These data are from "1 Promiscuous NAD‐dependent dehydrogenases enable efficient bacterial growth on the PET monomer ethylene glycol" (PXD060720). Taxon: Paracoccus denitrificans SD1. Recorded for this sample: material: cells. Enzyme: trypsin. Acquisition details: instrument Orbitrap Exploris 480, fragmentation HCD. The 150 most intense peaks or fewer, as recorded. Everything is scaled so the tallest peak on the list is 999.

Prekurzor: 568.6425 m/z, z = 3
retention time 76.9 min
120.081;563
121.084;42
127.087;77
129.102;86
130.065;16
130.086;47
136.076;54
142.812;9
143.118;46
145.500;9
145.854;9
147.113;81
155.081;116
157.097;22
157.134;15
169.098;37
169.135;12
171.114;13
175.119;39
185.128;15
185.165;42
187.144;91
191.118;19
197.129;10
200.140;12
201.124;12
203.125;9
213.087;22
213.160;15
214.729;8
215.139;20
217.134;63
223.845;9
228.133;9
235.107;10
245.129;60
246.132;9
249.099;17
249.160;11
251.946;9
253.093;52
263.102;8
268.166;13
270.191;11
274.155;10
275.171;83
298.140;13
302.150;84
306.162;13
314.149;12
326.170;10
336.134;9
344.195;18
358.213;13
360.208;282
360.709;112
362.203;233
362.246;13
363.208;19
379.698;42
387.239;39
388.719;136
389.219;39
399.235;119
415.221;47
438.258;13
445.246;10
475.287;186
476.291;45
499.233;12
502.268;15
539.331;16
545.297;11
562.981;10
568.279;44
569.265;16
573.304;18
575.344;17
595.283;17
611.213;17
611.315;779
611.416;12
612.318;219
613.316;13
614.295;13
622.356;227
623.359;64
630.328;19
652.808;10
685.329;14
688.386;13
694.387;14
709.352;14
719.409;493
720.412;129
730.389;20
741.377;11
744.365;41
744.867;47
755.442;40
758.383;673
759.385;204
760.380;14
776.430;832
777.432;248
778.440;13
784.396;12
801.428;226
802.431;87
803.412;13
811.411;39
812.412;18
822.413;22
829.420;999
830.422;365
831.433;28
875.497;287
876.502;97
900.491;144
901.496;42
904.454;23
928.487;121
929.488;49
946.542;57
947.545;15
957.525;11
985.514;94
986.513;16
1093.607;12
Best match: RIEPDFAVGPFLSGAK (99%)
Theoretical neutral mass: 1702.9043 Da
Precursor error: +0.8 ppm
Cleavages seen: 12 of 15
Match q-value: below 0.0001
Source protein: Import inner membrane translocase, subunit Tim44 (Pden_2786, A1B5S6)
Residues: 80-95
Organism: Paracoccus denitrificans
Neutral mass: 1702.906 Da
Order not shown by the fragments: R1-I2, P4-D5, G14-A15
Peak assignments:
120.081,immonium F
121.084,immonium F iso1
127.087,b2-NH3(2+)
129.102,y1-H2O
130.086,y1-NH3
143.118,int. AV-CO
147.113,y1
155.081,int. GP
157.097,int. VG
171.114,int. AV
191.118,b3-H2O(2+)
200.140,y2-H2O
201.124,y2-NH3
213.087,int. PD
217.134,int. PF-CO
228.133,int. AVG
235.107,int. DF-CO
245.129,int. PF
246.132,int. PF iso1
263.102,int. DF
270.191,b2
275.171,y3
302.150,int. GPF
306.162,b5(2+)
344.195,y4-H2O
358.213,int. PFL
360.208,y7(2+)
360.709,y7(2+) iso1
362.203,y4
363.208,y4 iso1
379.698,b6(2+)
388.719,y8(2+)
389.219,y8(2+) iso1
399.235,b3
438.258,y9(2+)
445.246,int. PFLS
475.287,y5
476.291,y5 iso1
502.268,int. PFLSG
573.304,int. PFLSGA
611.315,b5
612.318,b5 iso1
613.316,b5 iso2
622.356,y6
623.359,y6 iso1
709.352,y14-NH3(2+)
719.409,y7
720.412,y7 iso1
730.389,a6
758.383,b6
759.385,b6 iso1
776.430,y8
777.432,y8 iso1
778.440,y8 iso2
801.428,a7
802.431,a7 iso1
811.411,b7-H2O
812.412,b7-H2O iso1
829.420,b7
830.422,b7 iso1
831.433,b7 iso2
875.497,y9
876.502,y9 iso1
900.491,a8
901.496,a8 iso1
928.487,b8
929.488,b8 iso1
946.542,y10
947.545,y10 iso1
985.514,b9
986.513,b9 iso1
1093.607,y11